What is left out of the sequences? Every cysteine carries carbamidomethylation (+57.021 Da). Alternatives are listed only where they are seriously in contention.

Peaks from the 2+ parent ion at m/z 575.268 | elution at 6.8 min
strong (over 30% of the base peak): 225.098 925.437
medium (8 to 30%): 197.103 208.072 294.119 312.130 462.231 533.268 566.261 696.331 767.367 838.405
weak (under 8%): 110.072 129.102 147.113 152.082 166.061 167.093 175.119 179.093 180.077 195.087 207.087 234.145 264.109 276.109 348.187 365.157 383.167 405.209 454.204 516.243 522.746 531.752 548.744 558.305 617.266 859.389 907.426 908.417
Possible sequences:
* SHSAAYAGGNSK [99%]
Calculated mass: 1148.5210 Da; Explained intensity: 85%; Bonds covered: 11 of 11; Taxon: Phaffia rhodozyma; Residues the ladder does not order: none
Peak assignments: 147.11 y1 | 234.15 y2 | 348.19 y3 | 405.21 y4 | 462.23 y5 | 533.27 y6 | 696.33 y7 | 767.37 y8 | 838.41 y9 | 925.44 y10 | 531.75 y11^2+ | 225.10 b2 | 312.13 b3 | 383.17 b4 | 454.20 b5 | 617.27 b6 | 129.10 y1-18 | 516.24 y6-17 | 907.43 y10-18 | 908.42 y10-17 | 522.75 y11-18^2+ | 207.09 b2-18 | 294.12 b3-18 | 365.16 b4-18 | 197.10 a2 | 566.26 parent-18^2+ | 110.07 imm H

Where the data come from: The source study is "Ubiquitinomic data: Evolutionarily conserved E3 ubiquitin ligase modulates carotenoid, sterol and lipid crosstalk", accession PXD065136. Biological source: Phaffia rhodozyma. Sample conditions: strain: CBS 6938; material: cells; time: 12 h culture; extract: K-ε-GG ubiquitin remnant peptide enrichment. Protease: trypsin. The instrument in this experiment was Q Exactive HF-X; ions were fragmented by HCD.